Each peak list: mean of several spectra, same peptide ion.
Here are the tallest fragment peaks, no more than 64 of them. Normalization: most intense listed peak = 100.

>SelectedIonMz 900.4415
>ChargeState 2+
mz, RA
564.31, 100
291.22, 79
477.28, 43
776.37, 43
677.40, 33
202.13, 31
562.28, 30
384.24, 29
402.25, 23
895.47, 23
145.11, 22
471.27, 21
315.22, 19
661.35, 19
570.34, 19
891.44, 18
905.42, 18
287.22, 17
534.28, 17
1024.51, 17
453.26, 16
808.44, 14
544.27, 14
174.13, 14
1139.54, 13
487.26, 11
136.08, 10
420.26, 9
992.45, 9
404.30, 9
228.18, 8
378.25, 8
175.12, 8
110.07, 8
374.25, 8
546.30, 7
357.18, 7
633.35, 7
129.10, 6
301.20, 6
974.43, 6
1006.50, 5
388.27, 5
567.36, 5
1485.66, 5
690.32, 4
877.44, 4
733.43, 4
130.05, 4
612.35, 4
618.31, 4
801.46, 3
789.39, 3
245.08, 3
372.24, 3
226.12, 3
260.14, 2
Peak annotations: 291.22 is y1 +K[iTRAQ4plex], 420.26 is y2 +E, 477.28 is y3 +G, 564.31 is y4 +S, 677.40 is y5 +I, 808.44 is y6 +M, 895.47 is y7 +S, 1024.51 is y8 +E, 1139.54 is y9 +D, 1485.66 is y12 +SC[Carbamidomethyl]V, 202.13 is b1 +[iTRAQ4plex]-G, 315.22 is b2 +I, 402.25 is b3 +S, 562.28 is b4 +C[Carbamidomethyl], 661.35 is b5 +V, 776.37 is b6 +D, 905.42 is b7 +E, 992.45 is b8 +S, 546.30 is y4-18, 1006.50 is y8-18, 384.24 is b3-18, 544.27 is b4-18, 974.43 is b8-18, 174.13 is a1, 287.22 is a2, 374.25 is a3, 534.28 is a4, 633.35 is a5, 891.44 is prec-18(2+), 245.08 is internal DE, 145.11 is tag ion
Rank 1: [iTRAQ4plex]-GISC[Carbamidomethyl]VDESMISGEK[iTRAQ4plex]
Match probability: 99%
Mods: an iTRAQ 4-plex tag on the N-terminus, carbamidomethylation on C4 and an iTRAQ 4-plex tag on K14; Formula: C68[13C]6H126N18[15N]2O27S2; Calculated mass: 1798.8685 Da; Intensity explained: 79%; Order not fixed by the main ion series: none

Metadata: The sample derives from Plasmodium falciparum. The peptide ions were fragmented by HCD.